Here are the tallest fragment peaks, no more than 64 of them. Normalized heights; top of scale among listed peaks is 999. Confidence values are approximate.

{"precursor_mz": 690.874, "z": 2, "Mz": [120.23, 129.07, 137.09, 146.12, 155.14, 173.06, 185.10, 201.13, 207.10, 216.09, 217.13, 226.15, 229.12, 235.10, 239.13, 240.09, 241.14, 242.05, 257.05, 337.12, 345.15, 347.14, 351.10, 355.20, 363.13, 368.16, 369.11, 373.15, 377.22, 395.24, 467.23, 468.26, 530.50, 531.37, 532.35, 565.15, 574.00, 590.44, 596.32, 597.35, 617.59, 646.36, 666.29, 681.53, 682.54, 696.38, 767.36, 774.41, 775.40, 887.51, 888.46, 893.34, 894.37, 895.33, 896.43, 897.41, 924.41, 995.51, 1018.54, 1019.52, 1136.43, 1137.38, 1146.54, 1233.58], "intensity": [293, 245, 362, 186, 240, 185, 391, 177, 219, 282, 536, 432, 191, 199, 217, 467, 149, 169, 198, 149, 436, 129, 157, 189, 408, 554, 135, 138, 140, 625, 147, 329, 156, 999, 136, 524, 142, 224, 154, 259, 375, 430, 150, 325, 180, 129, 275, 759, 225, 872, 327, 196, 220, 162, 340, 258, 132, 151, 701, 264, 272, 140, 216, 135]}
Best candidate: FSQMLQDK(+8.01)PLR(+10.01) - very high
Modifications: a heavy SILAC label on K8 and a heavy SILAC label on R11; Monoisotopic mass: 1379.7350 Da; Bonds covered: 9 of 10
Peak identities: 185.10 [y1] | 207.10 [a2] | 217.13 [b2-H2O] | 235.10 [b2] | 345.15 [b3-H2O] | 363.13 [b3] | 377.22 [y3-H2O] | 395.24 [y3] | 531.37 [y4] | 532.35 [y4 iso1] | 574.00 [y9²⁺] | 617.59 [y10²⁺] | 646.36 [y5] | 681.53 [p-H2O²⁺] | 774.41 [y6] | 775.40 [y6 iso1] | 887.51 [y7] | 888.46 [y7 iso1] | 1018.54 [y8] | 1019.52 [y8 iso1] | 1146.54 [y9] | 1233.58 [y10]

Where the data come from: Sample origin: Homo sapiens. Run on Orbitrap Fusion. Fragments were measured at unit resolution, so match them within 0.5 m/z.